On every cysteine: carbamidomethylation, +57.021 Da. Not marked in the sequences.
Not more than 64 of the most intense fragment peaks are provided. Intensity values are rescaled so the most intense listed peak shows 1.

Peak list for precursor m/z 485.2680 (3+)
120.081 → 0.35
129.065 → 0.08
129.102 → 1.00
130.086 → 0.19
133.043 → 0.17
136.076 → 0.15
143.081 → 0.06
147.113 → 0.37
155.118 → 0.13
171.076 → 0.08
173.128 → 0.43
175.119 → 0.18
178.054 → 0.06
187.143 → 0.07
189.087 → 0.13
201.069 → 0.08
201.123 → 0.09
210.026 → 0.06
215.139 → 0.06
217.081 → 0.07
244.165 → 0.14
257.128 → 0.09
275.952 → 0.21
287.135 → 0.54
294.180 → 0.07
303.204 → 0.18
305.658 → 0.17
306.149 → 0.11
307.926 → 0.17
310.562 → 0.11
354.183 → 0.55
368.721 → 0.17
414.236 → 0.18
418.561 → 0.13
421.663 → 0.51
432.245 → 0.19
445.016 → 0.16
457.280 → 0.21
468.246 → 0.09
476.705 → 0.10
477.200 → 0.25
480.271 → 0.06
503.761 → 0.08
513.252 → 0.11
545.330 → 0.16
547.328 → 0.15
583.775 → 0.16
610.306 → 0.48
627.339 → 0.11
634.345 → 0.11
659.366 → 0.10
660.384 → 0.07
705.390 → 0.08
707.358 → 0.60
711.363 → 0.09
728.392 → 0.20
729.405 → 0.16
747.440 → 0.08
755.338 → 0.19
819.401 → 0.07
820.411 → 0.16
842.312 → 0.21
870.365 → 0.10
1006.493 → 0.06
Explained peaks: 175.119 = y1, 513.252 = y4, 257.128 = y4(2+), 610.306 = y5, 305.658 = y5(2+), 707.358 = y6, 354.183 = y6(2+), 627.339 = y11(2+), 418.561 = y11(3+), 201.123 = b2, 747.440 = b7, 414.236 = b8-NH3(2+), 173.128 = a2, 120.081 = immonium F
Call: SIKGFTLPPHNSR, almost certain
Modified residues: none
Precursor error: -1.1 ppm
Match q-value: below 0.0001
Neutral mass: 1452.782 Da
Order taken from the database: S1-I2, K3-L7, H10-S12
Likely interfering peptide: KVDAAM(ox)CNIEGVK [z=3] - 147.113 = y1, 303.204 = y3, 432.245 = y4, 545.330 = y5, 819.401 = y7

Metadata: The sample was taken from Dicentrarchus labrax. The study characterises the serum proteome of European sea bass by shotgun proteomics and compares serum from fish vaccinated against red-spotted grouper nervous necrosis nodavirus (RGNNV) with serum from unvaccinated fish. Conditions of this sample: material: blood serum. The digesting enzyme was trypsin. Measurements were performed with Orbitrap Exploris 480 as the instrument.